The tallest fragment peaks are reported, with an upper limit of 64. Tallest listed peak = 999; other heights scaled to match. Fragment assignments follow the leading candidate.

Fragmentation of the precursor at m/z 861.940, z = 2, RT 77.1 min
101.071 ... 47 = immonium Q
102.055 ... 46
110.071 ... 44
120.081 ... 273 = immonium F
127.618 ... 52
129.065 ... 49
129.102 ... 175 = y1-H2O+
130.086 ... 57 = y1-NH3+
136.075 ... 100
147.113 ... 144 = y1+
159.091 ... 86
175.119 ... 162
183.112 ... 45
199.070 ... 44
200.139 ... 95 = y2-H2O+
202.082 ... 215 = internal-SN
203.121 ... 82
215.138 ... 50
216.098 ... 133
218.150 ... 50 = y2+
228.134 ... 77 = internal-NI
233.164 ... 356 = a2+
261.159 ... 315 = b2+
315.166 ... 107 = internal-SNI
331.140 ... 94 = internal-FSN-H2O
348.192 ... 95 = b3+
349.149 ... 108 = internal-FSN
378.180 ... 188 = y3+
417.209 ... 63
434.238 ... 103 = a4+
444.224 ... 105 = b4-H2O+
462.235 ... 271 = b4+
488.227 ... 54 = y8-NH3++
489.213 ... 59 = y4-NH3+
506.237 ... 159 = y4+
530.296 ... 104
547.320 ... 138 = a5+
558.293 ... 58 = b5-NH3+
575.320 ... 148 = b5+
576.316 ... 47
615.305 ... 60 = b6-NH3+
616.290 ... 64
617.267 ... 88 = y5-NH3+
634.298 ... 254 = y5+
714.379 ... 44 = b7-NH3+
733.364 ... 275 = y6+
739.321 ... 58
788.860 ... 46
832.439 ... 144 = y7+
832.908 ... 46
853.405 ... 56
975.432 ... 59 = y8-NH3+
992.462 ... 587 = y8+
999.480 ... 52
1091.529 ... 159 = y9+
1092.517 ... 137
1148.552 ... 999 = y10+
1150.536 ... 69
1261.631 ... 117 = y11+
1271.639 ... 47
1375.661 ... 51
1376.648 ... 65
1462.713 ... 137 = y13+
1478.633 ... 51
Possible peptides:
#1 IFSNIGVC(+57.02)VVQQC(+57.02)AK | confident, 99%
Mods: carbamidomethylation on C8 and carbamidomethylation on C13
Matched intensity: 78%
Bond coverage: 13 of 14
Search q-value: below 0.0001
Precursor neutral mass: 1721.865 Da
Residues whose order the peaks leave open: I1-F2

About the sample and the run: The sample derives from Marchantia polymorpha. Sample details: run type: fraction series; material: thallus with rhizoids; pooled conditions: Tak-1, Tak-2, Mpfer-1, Mpmri-1; extract: strong cation exchange fractionation; fraction: SCX fraction 8. The digest was prepared with trypsin. MS instrument: Q Exactive Plus | fragmentation: HCD.